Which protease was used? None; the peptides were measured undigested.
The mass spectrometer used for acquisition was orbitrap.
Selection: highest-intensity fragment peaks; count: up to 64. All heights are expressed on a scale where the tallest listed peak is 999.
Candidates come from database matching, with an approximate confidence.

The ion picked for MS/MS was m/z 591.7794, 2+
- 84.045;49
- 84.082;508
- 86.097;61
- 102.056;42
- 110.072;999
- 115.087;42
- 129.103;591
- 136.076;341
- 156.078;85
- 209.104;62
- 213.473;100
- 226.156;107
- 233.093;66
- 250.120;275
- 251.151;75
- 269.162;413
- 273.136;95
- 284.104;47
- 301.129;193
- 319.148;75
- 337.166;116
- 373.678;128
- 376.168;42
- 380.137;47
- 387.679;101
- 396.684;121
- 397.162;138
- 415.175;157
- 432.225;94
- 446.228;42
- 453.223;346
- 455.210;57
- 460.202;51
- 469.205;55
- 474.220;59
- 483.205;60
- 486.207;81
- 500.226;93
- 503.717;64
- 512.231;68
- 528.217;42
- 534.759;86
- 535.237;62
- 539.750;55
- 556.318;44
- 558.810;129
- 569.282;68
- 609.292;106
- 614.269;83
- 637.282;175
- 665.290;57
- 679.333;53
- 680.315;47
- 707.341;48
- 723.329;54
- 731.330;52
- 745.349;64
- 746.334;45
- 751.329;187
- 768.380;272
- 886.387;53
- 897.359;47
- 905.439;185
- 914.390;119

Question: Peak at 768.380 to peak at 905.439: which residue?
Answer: Gap: 137.059 | Match: histidine (H) | Residue mass: 137.059

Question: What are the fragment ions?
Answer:
y(2)	269.16
y(3)	432.23
y(4)	569.28
y(6)	768.38
y(7)	905.44
y(7)²⁺	453.22
y(8)²⁺	534.76
b(3)	415.18
b(4)	486.21
b(5)	614.27
b(6)	751.33
b(6)²⁺	376.17
b(7)	914.39
y(2)-H2O	251.15
y(5)-NH3	680.32
b(3)-H2O	397.16
b(7)-NH3	897.36
a(2)	250.12
a(6)	723.33
int HA	209.10
int YH-CO	273.14
int YH	301.13
int HAQH	474.22
int YHAQ	500.23
Q-NH3 immonium	84.05
L/I immonium	86.10
H immonium	110.07
Y immonium	136.08

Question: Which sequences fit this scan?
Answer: NYHAQHYHL
Reliability: firm, 99%

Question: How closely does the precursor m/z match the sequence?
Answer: m/z calculated: 591.7756. Resulting error: +6.4 ppm.

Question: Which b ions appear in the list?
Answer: b3, b4, b5, b6 and b7.

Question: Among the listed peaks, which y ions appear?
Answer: y2, y3, y4, y6, y7 and y8.